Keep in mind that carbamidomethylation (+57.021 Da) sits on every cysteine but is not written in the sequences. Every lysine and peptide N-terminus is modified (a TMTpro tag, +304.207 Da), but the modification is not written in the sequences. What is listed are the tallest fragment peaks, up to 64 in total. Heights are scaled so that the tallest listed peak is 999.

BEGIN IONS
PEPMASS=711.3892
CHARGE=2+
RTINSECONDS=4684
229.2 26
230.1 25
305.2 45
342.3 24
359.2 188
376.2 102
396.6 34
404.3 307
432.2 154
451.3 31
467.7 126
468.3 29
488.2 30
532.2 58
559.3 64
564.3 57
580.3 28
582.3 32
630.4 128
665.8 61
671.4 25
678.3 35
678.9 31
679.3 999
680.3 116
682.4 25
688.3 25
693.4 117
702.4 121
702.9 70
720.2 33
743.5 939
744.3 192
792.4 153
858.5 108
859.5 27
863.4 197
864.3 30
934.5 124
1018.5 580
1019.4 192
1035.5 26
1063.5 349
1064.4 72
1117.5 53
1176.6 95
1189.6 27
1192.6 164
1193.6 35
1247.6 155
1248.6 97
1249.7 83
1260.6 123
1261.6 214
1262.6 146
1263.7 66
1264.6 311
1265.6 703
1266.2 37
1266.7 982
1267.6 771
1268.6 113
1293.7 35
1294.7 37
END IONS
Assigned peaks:
m/z 359.2: y3 +LAR
m/z 488.2: y4 +E
m/z 559.3: y5 +A
m/z 630.4: y6 +A
m/z 743.5: y7 +I
m/z 858.5: y8 +D
m/z 1018.5: y9 +C
m/z 404.3: b1 +V
m/z 564.3: b2 +C
m/z 679.3: b3 +D
m/z 792.4: b4 +I
m/z 863.4: b5 +A
m/z 934.5: b6 +A
m/z 1063.5: b7 +E
m/z 1176.6: b8 +L
m/z 1247.6: b9 +A
m/z 229.2: y2-17
m/z 342.3: y3-17
m/z 376.2: a1
m/z 1035.5: a7
m/z 702.4: precursor-18^2
m/z 680.3: b3 iso1
m/z 744.3: y7 iso1
m/z 859.5: y8 iso1
m/z 864.3: b5 iso1
m/z 1019.4: y9 iso1
m/z 1064.4: b7 iso1
m/z 1248.6: b9 iso1
Candidates, best first:
1. VCDIAAELAR (prob. 0.99)
Mods: only the fixed ones
Molecular formula: C54[13C]7H105N15[15N]2O19S
Calculated mass: 1420.7669 Da
Precursor error: -2.1 ppm
Explained intensity: 53%
Bonds covered: 9 of 9
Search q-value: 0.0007
Protein: Importin-5 (IPO5, O00410)
Location: 109-118
Species: Homo sapiens
Measured neutral mass: 1420.764 Da

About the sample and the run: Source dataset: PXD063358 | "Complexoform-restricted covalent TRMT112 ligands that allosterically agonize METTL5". The sample originates from Homo sapiens. Recorded for this sample: strain: Ramos; material: cells; extract: streptavidin enrichment of probe-labelled proteins (protein-directed ABPP); method: TMT multiplex, MS3, Orbitrap; multiplexed conditions: DMSO or competitors FWG-1A, FWG-1B, FWG-2A, FWG-2B (50 µM, 3 h) followed by alkyne probes FWG-3A, FWG-3B, FWG-4A, FWG-4B (10 µM, 1 h); fraction: 06. Digestion was done with trypsin. The technique used to fragment the peptides was CID. Expect fragment mass errors of up to 0.5 m/z.